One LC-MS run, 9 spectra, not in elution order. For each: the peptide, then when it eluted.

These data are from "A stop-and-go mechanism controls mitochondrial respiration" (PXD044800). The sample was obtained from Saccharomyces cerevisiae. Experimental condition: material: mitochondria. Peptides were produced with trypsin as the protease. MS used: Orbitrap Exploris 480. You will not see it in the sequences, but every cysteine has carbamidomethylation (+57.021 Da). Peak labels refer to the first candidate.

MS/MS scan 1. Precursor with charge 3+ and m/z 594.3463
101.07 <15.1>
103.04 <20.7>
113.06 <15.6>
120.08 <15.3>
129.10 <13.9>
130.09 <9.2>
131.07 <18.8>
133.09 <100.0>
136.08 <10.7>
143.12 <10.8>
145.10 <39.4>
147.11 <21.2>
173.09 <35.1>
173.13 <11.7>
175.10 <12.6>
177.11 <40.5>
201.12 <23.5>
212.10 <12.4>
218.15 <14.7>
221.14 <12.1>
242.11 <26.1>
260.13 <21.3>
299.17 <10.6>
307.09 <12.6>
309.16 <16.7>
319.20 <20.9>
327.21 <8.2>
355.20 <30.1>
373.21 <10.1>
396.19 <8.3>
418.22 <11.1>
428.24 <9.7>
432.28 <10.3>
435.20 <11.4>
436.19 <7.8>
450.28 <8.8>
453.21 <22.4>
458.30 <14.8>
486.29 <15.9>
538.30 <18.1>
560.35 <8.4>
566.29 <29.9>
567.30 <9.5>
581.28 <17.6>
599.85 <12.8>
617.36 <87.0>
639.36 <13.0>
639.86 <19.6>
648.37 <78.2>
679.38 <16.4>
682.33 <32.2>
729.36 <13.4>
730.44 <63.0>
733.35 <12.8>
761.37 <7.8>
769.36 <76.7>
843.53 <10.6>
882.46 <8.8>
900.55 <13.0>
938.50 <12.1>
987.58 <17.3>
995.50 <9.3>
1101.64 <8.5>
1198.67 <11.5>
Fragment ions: 147.11 (y1+ +K); 218.15 (y2+ +A); 319.20 (y3+ +T); 432.28 (y4+ +L); 560.35 (y5+ +Q); 617.36 (y6+ +G); 730.44 (y7+ +L); 843.53 (y8+ +I); 900.55 (y9+ +G); 987.58 (y10+ +S); 1101.64 (y11+ +N); 1198.67 (y12+ +P); 599.85 (y12++); 648.37 (y13++ +P); 173.09 (b2+ +TA); 260.13 (b3+ +S); 373.21 (b4+ +L); 486.29 (b5+ +L); 938.50 (b10+); 129.10 (y1-H2O+); 130.09 (y1-NH3+); 201.12 (y2-NH3+); 639.36 (y13-H2O++); 639.86 (y13-NH3++); 242.11 (b3-H2O+); 355.20 (b4-H2O+); 145.10 (a2+); 458.30 (a5+); 212.10 (int PN); 299.17 (int LGQ); 309.16 (int PPN); 396.19 (int PPNS); 453.21 (int PPNSG); 101.07 (immonium Q)
Interpretation: TASLLPPNSGILGQLTAK, confident, 99%
RT: 126.7 min

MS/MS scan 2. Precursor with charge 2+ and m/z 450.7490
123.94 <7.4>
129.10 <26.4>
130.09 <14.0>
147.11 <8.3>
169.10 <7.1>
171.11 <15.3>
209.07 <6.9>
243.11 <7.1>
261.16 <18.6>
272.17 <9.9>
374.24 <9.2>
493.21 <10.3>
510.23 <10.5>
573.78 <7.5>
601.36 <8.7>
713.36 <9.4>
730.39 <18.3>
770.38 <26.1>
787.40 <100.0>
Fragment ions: 147.11 (y1+ +K); 261.16 (y2+ +N); 374.24 (y3+ +L); 730.39 (y6+ +NNQ); 787.40 (y7+ +G); 171.11 (b2+ +IG); 129.10 (y1-H2O+); 130.09 (y1-NH3+); 713.36 (y6-NH3+); 770.38 (y7-NH3+); 510.23 (b5-NH3+)
Interpretation: IGNNQLNK, confident, 99%
RT: 28.8 min

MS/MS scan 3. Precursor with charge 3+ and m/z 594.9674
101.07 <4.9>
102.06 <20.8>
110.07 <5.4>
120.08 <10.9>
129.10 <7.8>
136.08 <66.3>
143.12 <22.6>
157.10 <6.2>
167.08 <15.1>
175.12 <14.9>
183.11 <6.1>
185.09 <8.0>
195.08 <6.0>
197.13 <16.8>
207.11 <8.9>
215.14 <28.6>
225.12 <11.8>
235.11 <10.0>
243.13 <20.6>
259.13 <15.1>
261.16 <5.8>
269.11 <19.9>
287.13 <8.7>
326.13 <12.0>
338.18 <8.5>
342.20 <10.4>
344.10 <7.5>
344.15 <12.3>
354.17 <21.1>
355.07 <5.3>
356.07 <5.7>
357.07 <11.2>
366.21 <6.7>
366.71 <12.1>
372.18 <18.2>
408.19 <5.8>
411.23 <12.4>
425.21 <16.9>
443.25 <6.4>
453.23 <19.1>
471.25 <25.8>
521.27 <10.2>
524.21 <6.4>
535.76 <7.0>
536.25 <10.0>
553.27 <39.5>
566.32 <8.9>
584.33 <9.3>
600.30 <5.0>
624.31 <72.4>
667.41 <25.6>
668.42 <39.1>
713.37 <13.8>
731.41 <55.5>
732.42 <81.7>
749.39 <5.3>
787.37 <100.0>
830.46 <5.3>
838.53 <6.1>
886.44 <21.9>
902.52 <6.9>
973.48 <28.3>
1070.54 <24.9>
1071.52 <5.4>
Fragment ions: 175.12 (y1+ +R); 338.18 (y2+ +Y); 425.21 (y3+ +S); 553.27 (y4+ +Q); 624.31 (y5+ +A); 787.37 (y6+ +Y); 886.44 (y7+ +V); 973.48 (y8+ +S); 1070.54 (y9+ +P); 535.76 (y9++); 600.30 (y10++ +E); 243.13 (b2+ +EI); 372.18 (b3+ +E); 471.25 (b4+ +V); 584.33 (b5+ +L); 713.37 (b6+ +E); 408.19 (y3-NH3+); 536.25 (y4-NH3+); 225.12 (b2-H2O+); 354.17 (b3-H2O+); 453.23 (b4-H2O+); 566.32 (b5-H2O+); 102.06 (a1+); 215.14 (a2+); 157.10 (int PS-CO); 167.08 (int PS-H2O); 185.09 (int PS); 207.11 (int YA-CO); 235.11 (int YA); 342.20 (int IEV); 101.07 (immonium Q); 136.08 (immonium Y)
Interpretation: EIEVLEPSVYAQSYR, confident, 99%
RT: 109.9 min

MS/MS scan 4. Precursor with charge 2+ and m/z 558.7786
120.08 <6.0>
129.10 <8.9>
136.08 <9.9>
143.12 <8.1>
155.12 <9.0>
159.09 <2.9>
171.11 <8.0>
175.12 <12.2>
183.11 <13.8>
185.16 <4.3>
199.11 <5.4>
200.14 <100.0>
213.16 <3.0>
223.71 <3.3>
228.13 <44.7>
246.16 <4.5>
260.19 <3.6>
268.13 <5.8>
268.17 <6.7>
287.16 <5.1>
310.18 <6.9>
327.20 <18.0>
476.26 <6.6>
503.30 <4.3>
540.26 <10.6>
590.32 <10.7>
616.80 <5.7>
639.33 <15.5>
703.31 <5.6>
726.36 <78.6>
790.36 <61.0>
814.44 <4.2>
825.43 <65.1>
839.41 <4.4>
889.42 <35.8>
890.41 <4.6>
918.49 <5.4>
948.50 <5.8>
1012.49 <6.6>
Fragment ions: 175.12 (y1+ +R); 246.16 (y2+ +A); 540.26 (y4+ +FM[Oxidation]); 790.36 (y6+ +SY); 889.42 (y7+ +V); 228.13 (b2+ +NL); 327.20 (b3+ +V); 476.26 (y4-CH4SO+); 639.33 (y5-CH4SO+); 726.36 (y6-CH4SO+); 825.43 (y7-CH4SO+); 310.18 (b3-NH3+); 200.14 (a2+); 185.16 (int LV-CO); 213.16 (int LV); 120.08 (immonium F); 136.08 (immonium Y)
Interpretation: NLVSYFM[Oxidation]AR, confident, 99%
RT: 104.6 min

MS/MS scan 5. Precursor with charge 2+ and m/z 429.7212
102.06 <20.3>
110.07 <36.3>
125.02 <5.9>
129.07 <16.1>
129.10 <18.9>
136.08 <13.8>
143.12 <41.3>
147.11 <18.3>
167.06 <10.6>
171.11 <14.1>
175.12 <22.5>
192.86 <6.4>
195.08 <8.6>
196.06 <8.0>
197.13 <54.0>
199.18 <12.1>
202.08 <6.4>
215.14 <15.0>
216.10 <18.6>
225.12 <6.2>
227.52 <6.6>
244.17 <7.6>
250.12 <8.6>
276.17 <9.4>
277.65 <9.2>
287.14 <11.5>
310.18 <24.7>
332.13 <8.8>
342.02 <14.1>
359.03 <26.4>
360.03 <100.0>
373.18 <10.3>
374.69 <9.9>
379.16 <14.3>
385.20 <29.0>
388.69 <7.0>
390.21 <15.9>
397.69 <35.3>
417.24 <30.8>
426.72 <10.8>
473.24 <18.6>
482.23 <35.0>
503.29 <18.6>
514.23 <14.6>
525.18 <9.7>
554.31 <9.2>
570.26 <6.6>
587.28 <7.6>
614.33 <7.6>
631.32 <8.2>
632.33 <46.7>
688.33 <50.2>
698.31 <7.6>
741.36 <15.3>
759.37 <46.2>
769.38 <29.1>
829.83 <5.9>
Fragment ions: 147.11 (y1+ +K); 310.18 (y2+ +Y); 473.24 (y3+ +Y); 587.28 (y4+ +N); 688.33 (y5+ +T); 759.37 (y6+ +A); 171.11 (b2+ +VA); 129.10 (y1-H2O+); 570.26 (y4-NH3+); 741.36 (y6-H2O+); 143.12 (a2+); 244.17 (a3+); 287.14 (int ATN); 379.16 (int TNY); 136.08 (immonium Y)
Interpretation: VATNYYK, confident, 99%
RT: 41.1 min

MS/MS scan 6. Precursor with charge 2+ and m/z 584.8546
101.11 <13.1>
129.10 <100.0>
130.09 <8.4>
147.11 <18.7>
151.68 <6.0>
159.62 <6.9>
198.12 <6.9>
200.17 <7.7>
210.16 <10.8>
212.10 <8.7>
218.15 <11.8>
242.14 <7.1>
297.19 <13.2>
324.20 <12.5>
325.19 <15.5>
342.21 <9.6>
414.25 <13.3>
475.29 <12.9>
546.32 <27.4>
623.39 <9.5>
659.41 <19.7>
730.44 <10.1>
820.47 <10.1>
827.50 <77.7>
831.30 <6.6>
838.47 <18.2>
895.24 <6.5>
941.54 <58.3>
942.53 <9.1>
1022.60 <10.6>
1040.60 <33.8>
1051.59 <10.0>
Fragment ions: 147.11 (y1+ +K); 218.15 (y2+ +A); 475.29 (y5+ +GSL); 546.32 (y6+ +A); 659.41 (y7+ +I); 730.44 (y8+ +A); 827.50 (y9+ +P); 414.25 (y9++); 941.54 (y10+ +N); 1040.60 (y11+ +V); 342.21 (b3+ +KVN); 623.39 (b6+ +PAI); 838.47 (b9+ +AGS); 1022.60 (b11+ +LA); 129.10 (y1-H2O+); 130.09 (y1-NH3+); 210.16 (b2-H2O+); 324.20 (b3-H2O+); 325.19 (b3-NH3+); 820.47 (b9-H2O+); 101.11 (a1+); 200.17 (a2+); 212.10 (int NP)
Interpretation: KVNPAIAGSLAK, confident, 99%
RT: 55.8 min

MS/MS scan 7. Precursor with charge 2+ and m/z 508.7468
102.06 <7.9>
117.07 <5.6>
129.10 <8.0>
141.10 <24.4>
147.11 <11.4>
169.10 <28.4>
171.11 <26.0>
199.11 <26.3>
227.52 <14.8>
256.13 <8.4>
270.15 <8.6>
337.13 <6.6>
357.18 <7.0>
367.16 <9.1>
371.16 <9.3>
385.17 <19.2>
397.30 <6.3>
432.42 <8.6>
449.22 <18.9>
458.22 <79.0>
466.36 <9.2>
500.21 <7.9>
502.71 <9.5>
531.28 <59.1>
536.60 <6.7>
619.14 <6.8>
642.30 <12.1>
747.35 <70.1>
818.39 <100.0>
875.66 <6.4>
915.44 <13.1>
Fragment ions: 147.11 (y1+ +K); 531.28 (y5+); 747.35 (y7+ +SE); 818.39 (y8+ +A); 915.44 (y9+ +P); 458.22 (y9++); 199.11 (b2+ +TP); 270.15 (b3+ +A); 357.18 (b4+ +S); 129.10 (y1-H2O+); 642.30 (y6-H2O+); 449.22 (y9-H2O++); 171.11 (a2+); 141.10 (int PA-CO); 169.10 (int PA); 256.13 (int PAS); 385.17 (int PASE); 102.06 (immonium E)
Interpretation: TPASEPSAEK, confident, 99%
RT: 22.2 min

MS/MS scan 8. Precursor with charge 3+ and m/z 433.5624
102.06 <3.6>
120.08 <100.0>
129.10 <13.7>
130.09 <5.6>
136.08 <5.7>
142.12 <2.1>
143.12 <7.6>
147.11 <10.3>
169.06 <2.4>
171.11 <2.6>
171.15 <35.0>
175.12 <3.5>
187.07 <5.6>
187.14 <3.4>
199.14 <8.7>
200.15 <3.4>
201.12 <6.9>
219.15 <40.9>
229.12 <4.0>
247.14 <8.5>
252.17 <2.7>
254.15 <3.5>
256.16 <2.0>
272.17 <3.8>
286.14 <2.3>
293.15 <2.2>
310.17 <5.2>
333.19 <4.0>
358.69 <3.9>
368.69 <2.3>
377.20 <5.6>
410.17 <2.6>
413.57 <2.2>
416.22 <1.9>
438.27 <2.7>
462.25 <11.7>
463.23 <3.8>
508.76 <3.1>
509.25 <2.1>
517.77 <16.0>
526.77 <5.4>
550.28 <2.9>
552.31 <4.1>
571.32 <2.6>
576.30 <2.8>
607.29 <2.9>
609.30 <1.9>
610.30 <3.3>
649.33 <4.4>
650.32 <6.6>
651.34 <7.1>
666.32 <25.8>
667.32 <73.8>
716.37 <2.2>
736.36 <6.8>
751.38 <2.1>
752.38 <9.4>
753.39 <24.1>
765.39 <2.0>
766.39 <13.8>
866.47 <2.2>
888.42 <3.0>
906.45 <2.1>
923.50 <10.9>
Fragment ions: 147.11 (y1+ +K); 310.17 (y2+ +Y); 438.27 (y3+ +K); 552.31 (y4+ +N); 753.39 (y6+ +SN); 377.20 (y6++); 866.47 (y7+ +L); 923.50 (y8+ +G); 462.25 (y8++); 526.77 (y9++ +E); 576.30 (y10++ +V); 247.14 (b2+ +FV); 129.10 (y1-H2O+); 130.09 (y1-NH3+); 293.15 (y2-NH3+); 649.33 (y5-NH3+); 736.36 (y6-NH3+); 368.69 (y6-NH3++); 906.45 (y8-NH3+); 517.77 (y9-H2O++); 219.15 (a2+); 143.12 (int GL-CO); 169.06 (int EG-H2O); 171.11 (int GL); 187.07 (int EG); 201.12 (int LS); 229.12 (int VE); 286.14 (int VEG); 102.06 (immonium E); 120.08 (immonium F); 136.08 (immonium Y)
Interpretation: FVEGLSNNKYK, confident, 99%
RT: 58.8 min

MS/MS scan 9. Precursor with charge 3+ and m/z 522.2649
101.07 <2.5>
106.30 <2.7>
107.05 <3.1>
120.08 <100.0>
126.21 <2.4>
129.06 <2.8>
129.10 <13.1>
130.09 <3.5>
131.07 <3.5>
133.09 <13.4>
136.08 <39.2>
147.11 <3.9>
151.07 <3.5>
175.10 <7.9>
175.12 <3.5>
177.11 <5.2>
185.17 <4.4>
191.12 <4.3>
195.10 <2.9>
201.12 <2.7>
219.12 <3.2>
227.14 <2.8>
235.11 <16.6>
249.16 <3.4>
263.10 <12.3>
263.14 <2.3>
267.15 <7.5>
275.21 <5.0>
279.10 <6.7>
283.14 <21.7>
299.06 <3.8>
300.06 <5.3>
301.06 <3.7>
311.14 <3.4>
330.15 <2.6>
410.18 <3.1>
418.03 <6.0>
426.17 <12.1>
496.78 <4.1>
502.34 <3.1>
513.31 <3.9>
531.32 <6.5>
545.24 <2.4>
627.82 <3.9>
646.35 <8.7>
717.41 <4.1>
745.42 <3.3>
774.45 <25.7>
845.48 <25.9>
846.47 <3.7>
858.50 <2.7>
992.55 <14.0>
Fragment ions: 147.11 (y1+ +K); 275.21 (y2+ +K); 502.34 (y4+ +NL); 774.45 (y7+ +GSQ); 845.48 (y8+ +A); 992.55 (y9+ +F); 496.78 (y9++); 627.82 (y11++ +DF); 311.14 (b2+ +FY); 426.17 (b3+ +D); 129.10 (y1-H2O+); 130.09 (y1-NH3+); 283.14 (a2+); 235.11 (int DF-CO); 263.10 (int DF); 279.10 (int YD); 101.07 (immonium Q); 120.08 (immonium F); 136.08 (immonium Y)
Interpretation: FYDFFAGSQNLKK, confident, 99%
RT: 108.3 min